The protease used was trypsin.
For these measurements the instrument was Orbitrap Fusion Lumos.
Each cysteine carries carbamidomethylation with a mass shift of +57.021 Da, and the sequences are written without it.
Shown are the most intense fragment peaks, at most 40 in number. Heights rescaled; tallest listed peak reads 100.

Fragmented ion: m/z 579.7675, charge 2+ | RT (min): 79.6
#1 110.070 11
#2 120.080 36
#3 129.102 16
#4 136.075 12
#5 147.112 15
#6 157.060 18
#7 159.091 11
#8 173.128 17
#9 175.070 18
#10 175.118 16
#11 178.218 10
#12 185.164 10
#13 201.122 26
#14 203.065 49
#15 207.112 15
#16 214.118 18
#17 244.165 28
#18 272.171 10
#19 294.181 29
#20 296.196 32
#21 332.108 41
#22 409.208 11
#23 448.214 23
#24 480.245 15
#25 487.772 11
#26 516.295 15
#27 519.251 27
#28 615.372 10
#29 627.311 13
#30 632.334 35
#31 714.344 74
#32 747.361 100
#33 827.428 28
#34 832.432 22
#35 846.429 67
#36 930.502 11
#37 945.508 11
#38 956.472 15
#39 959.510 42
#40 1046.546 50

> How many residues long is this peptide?
Residue count: 10.

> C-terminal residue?
Lysine, symbol K.

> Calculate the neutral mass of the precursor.
Using (m/z − 1.00728) × 2, the mass is 1157.520 Da.

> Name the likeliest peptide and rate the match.
SDEISFADFK 0.99

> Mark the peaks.
714.344,y6
203.065,b2
332.108,b3
120.080,imm F
294.181,y2
827.428,y7
175.070,a2
129.102,y1-H2O
480.245,y4
147.112,y1
956.472,y8
627.311,y5
409.208,y3

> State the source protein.
Rab3 GTPase-activating protein catalytic subunit (RAB3GAP1, Q15042), residues 62 to 71.

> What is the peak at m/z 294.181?
The m/z 294.181 peak is y2, meaning the last 2 residues (FK), charge 1+.

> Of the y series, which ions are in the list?
y1, y2, y3, y4, y5, y6, y7 and y8.